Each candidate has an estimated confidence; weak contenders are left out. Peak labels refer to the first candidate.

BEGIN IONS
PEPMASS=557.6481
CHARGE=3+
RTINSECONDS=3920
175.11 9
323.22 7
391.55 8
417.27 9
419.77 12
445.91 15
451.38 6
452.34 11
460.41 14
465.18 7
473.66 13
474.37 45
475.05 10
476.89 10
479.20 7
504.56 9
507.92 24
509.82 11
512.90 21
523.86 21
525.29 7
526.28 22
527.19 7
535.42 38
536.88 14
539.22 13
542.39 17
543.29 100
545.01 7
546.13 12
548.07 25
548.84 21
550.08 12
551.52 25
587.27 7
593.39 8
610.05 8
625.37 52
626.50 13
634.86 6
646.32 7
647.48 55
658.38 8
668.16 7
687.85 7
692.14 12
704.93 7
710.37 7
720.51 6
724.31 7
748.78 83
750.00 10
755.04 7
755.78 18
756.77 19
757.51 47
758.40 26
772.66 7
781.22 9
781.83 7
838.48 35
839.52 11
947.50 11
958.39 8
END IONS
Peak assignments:
175.11 y1 +R
526.28 y4 +TLH
625.37 y5 +V
724.31 y6 +V
391.55 y7 2+ +G
838.48 y8 +G
419.77 y8 2+
512.90 y9 2+ +W
479.20 b2 +(tmtpro)-SS
647.48 b4 +PA
445.91 b6 2+ +WG
947.50 b7 +G
474.37 b7 2+
523.86 b8 2+ +V
748.78 b12 2+
451.38 a2
527.19 y4 13C
626.50 y5 13C
839.52 y8 13C
Top candidate: (tmtpro)-SSPAWGGVVTLHR, almost certain
Elemental formula: C69[13C]7H120N20[15N]2O20
Precursor mass error: -0.0 ppm
Intensity explained: 40%
Backbone bonds with an ion: 8 of 12
Precursor neutral mass: 1669.922 Da

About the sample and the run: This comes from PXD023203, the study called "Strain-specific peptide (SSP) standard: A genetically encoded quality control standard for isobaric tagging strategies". Species sampled: Mus musculus. Sample conditions: material: liver; mixed channels: liver from 8 mouse strains (129S1/SvImJ, A/J, C57BL/6J, CAST/EiJ, NOD/ShiLtJ, NZO/HlLtJ, PWK/PhJ, WSB/EiJ). The proteins underwent trypsin digestion. Acquisition details: instrument Orbitrap Eclipse, fragmentation CID. MS2 resolution: low (0.5 m/z tolerance).